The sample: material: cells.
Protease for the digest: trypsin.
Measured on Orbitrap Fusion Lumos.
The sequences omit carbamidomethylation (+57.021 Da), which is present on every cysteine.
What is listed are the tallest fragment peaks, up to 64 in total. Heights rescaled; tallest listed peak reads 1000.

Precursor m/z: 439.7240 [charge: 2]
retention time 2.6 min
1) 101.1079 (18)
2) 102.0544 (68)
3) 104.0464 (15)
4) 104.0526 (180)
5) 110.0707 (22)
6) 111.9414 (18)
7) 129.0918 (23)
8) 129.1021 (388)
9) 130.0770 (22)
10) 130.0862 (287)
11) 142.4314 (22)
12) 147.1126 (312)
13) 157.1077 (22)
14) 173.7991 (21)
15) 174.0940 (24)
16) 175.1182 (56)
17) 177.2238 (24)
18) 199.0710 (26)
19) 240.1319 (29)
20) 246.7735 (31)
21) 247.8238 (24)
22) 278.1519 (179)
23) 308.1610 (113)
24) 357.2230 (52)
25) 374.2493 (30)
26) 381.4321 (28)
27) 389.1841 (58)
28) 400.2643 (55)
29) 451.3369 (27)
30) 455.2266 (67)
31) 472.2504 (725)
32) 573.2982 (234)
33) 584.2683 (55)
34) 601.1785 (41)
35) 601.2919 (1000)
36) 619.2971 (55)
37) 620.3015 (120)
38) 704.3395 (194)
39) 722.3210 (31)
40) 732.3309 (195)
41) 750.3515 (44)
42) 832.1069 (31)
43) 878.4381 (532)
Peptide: RTVDEMK (90%)
Modified residues: none; Theoretical neutral mass: 877.4328 Da; Share of listed intensity explained: 83%; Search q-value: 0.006; Residues whose order the peaks leave open: R1-V3
Annotation:
101.1079,imm. K
102.0544,imm. E
104.0526,imm. M
129.1021,y1-H2O
130.0862,y1-NH3
147.1126,y1
278.1519,y2
357.2230,b3
389.1841,y3-H2O
455.2266,b4-NH3
472.2504,b4
573.2982,a5
584.2683,b5-NH3
601.2919,b5
704.3395,a6
732.3309,b6
878.4381,parent